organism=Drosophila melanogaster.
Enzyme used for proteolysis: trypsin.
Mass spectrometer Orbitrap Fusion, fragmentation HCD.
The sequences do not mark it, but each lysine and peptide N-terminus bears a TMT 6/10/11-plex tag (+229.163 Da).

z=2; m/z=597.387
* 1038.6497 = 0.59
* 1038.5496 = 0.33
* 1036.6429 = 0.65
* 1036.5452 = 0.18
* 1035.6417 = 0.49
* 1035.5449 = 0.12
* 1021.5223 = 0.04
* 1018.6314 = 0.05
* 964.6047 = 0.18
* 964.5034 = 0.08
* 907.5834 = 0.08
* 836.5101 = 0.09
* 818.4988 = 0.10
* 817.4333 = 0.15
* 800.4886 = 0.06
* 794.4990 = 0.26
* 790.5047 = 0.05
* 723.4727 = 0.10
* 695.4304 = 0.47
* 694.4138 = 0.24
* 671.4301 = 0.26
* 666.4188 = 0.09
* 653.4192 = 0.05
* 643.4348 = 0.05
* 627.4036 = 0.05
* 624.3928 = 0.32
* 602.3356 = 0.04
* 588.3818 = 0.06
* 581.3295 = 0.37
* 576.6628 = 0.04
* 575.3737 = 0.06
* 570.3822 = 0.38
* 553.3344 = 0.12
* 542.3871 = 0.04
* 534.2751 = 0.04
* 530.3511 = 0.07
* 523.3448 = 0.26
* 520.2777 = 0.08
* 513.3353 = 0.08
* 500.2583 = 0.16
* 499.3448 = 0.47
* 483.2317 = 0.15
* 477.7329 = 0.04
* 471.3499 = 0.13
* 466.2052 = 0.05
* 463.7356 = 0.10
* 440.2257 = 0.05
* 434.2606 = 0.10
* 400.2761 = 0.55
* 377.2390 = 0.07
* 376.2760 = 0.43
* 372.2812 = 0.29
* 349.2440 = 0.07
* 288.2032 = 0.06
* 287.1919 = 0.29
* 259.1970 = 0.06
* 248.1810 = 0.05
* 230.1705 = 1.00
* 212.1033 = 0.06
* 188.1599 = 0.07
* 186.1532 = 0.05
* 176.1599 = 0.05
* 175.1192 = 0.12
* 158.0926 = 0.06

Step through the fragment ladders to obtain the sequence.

Taking the precursor at m/z 597.387 with its charge of 2+, we get a neutral mass of 1192.759 Da.

y series, read from the C-terminus, beginning at water plus a proton (19.018):
y1 376.2760: +357.2582 = K(+229.16)
y2 523.3448: +147.0688 = F
y3 624.3928: +101.0480 = T
y4 695.4304: +71.0376 = A
y5 794.4990: +99.0686 = V
y6 907.5834: +113.0844 = L/I
From the end of the y ladder to the whole peptide (MH+): 286.18 = G with the terminal +229.16

b series read N-terminus first; origin at a proton (1.007):
b1 287.1919: +286.1846 = G with the terminal +229.16
b2 400.2761: +113.0842 = L/I
b3 499.3448: +99.0687 = V
b4 570.3822: +71.0374 = A
b5 671.4301: +101.0479 = T
b6 818.4988: +147.0687 = F
Spacing between the final b ion and MH+ minus water: 357.26 = K(+229.16)

Answer: the peptide is GLVATFK, with calculated mass 1192.759 Da. These steps cannot tell L from I.

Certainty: firm
Ions assigned: 230.1705 is whole tag | 259.1970 is a1 | 287.1919 is b1 | 372.2812 is a2 | 376.2760 is y1 | 400.2761 is b2 | 471.3499 is a3 | 499.3448 is b3 | 523.3448 is y2 | 542.3871 is a4 | 570.3822 is b4 | 588.3818 is parent-H2O++ | 624.3928 is y3 | 643.4348 is a5 | 653.4192 is b5-H2O | 671.4301 is b5 | 695.4304 is y4 | 790.5047 is a6 | 794.4990 is y5 | 800.4886 is b6-H2O | 818.4988 is b6 | 907.5834 is y6
Probably mixed in: FGFIPNGGR/2 at m/z 597.34, with 175.1192 is y1 | 434.2606 is b2 | 500.2583 is y5 | 581.3295 is b3 | 694.4138 is b4 | 817.4333 is y8